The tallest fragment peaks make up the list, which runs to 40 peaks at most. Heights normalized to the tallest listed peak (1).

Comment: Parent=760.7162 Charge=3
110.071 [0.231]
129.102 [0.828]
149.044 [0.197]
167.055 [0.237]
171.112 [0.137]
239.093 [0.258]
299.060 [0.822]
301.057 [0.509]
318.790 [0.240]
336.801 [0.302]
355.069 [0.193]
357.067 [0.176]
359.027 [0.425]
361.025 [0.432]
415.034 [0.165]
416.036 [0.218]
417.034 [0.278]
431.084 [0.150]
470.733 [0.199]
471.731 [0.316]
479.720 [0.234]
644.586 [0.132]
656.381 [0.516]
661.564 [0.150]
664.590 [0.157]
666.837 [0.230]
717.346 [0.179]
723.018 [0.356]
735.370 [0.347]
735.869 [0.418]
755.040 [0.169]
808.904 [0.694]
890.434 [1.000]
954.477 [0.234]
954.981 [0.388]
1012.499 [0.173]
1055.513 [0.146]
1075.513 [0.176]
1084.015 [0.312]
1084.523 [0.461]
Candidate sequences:
#1 IGSDKYFHARGNYDAAKRGPG (90%)
Mods: none; Cleavages seen: 8 of 20; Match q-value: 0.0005; Neutral mass: 2279.127 Da
Annotated peaks:
656.381 → y7
666.837 → y13(2+)
735.370 → y14(2+)
808.904 → y15(2+)
890.434 → y16(2+)
954.477 → y17(2+)
1055.513 → y19(2+)
1084.015 → y20(2+)
723.018 → y20(3+)
171.112 → b2
1075.513 → y20-NH3(2+)
755.040 → p-NH3(3+)
110.071 → imm(H)
735.869 → y14(2+)+i
954.981 → y17(2+)+i
1084.523 → y20(2+)+i

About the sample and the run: Organism: Homo sapiens. HLA ligandomics of clear cell renal cell carcinoma tumors, paired non-tumor kidney tissue and benign tissues was used to find tumor-exclusive HLA-presented peptides. These were intersected with ccRCC-enriched pathway genes from transcriptomics to propose immunotherapy targets. Proteolytic digestion was not part of the sample preparation. Peptides were fragmented with HCD and the spectra were recorded on LTQ Orbitrap.